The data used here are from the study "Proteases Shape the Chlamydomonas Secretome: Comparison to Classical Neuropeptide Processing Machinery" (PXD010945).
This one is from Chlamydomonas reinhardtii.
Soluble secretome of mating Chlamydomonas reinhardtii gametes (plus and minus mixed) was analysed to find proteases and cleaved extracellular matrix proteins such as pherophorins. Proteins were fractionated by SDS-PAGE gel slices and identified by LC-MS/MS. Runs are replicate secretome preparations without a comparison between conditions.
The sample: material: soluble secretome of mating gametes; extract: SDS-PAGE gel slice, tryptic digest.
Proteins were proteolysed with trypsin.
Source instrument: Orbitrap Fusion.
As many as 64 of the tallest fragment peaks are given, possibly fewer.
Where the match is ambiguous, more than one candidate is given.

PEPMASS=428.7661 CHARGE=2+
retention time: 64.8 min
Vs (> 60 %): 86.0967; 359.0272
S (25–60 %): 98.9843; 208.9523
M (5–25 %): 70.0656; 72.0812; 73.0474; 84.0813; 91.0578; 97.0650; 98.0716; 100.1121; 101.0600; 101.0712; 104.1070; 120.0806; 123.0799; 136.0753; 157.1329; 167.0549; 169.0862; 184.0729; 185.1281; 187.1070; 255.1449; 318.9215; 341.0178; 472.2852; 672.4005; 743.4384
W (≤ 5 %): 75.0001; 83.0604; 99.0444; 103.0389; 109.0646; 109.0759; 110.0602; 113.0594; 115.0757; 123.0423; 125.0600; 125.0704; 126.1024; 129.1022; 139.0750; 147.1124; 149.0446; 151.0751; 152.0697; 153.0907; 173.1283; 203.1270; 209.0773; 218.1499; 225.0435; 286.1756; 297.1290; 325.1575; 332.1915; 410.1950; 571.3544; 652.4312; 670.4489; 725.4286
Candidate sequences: no reliable match